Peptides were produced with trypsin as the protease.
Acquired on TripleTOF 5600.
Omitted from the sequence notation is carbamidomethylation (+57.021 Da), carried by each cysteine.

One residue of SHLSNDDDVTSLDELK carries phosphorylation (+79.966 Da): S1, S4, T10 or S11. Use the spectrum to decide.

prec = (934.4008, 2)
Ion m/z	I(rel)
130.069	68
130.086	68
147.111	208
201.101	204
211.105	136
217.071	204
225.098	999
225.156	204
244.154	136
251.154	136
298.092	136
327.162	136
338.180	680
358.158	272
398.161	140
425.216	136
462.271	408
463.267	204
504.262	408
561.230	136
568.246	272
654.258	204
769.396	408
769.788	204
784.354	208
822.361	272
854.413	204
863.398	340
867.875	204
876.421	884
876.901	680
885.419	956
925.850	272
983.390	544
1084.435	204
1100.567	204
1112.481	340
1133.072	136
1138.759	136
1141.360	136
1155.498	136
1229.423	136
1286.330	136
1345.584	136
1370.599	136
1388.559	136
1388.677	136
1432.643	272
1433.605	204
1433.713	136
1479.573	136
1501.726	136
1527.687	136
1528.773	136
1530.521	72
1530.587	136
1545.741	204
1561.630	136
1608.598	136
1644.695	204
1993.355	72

The ions y6 at 784.354 and b10 at 1084.435 fit S11 and not T10. Looking at y6 at 784.354, b9 at 983.390 and b10 at 1084.435, the match is with S11, not with S4. Modification at S11 explains b2 at 225.098, b3 at 338.180 and b9 at 983.390; modification at S1 does not. S11 carries the modification: SHLSNDDDVTS(+79.97)LDELK.

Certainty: 85%
Other contenders: SHLSNDDDVT(+79.97)SLDELK - 10%
Annotated peaks for the leading candidate:
147.111  y1
504.262  y4
784.354  y6
1530.587  y13
822.361  y14²⁺
225.098  b2
338.180  b3
425.216  b4
983.390  b9
1084.435  b10
1479.573  b13
1608.598  b14
130.086  y1-NH3
1345.584  y12-H3PO4
1432.643  y13-H3PO4
1545.741  y14-H3PO4
885.419  precursor-H3PO4²⁺
358.158  internal-LDE